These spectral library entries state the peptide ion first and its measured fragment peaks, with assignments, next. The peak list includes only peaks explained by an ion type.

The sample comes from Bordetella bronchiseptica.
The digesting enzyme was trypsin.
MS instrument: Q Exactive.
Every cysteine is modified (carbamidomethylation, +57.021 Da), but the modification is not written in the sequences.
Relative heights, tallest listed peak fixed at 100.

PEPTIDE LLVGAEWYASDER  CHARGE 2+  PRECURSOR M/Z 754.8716
(102.055 | 23) <imm. E>
(129.103 | 73) <int(VG-CO)>
(136.076 | 65) <imm. Y>
(157.097 | 26) <int(VG)>
(175.119 | 62) <y1>
(185.165 | 22) <int(LV-CO)>
(199.181 | 100) <a2>
(201.087 | 18) <int(AE)>
(213.158 | 13) <int(LV)>
(227.175 | 87) <b2>
(228.134 | 22) <int(VGA)>
(304.162 | 63) <y2>
(577.260 | 18) <y5>
(740.320 | 31) <y6>
(926.398 | 33) <y7>
(1055.437 | 20) <y8>
(1183.504 | 45) <y10>
(1282.562 | 24) <y11>
Est. probability: 99%

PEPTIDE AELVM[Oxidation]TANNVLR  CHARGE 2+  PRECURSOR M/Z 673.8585
(102.055 | 15) <imm. E>
(173.092 | 33) <a2>
(175.119 | 67) <y1>
(201.087 | 100) <b2>
(288.202 | 13) <y2>
(314.172 | 41) <b3>
(615.360 | 12) <y5>
(686.390 | 34) <y6>
(787.443 | 45) <y7>
(870.477 | 43) <y8-CH4SO>
(934.471 | 35) <y8>
(969.549 | 19) <y9-CH4SO>
Est. probability: 99%